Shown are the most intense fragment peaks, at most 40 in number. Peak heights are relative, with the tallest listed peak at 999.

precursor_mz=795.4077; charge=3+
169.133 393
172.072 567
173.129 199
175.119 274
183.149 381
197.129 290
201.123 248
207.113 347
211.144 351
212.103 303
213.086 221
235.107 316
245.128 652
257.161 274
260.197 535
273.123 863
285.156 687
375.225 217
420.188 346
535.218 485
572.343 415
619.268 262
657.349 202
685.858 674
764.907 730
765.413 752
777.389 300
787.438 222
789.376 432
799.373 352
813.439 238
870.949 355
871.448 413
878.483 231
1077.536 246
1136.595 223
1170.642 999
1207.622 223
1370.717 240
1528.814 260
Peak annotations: 175.119 y1, 657.349 y5, 813.439 y7, 1170.642 y10, 1528.814 y13, 764.907 y13++, 870.949 y15++, 172.072 b2, 285.156 b3, 257.161 a3, 765.413 y13++ isotope, 871.448 y15++ isotope
Call: GNIYPVPDPNFPFLGVHFTPR, probability 90%
Mods: none
Calculated monoisotopic mass: 2383.2113 Da
Precursor mass error: -4.2 ppm
Intensity explained: 37%
Bond coverage: 8 of 20
Order not shown by the fragments: G1-N2, Y4-V6, P7-D8, P9-F11, P12-L14, G15-V16, H17-P20

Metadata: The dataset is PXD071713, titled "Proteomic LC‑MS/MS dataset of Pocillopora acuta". The sample was obtained from Pocillopora acuta. Proteins were subjected to digestion with trypsin. The spectra come from Q Exactive HF, and fragmentation was by HCD.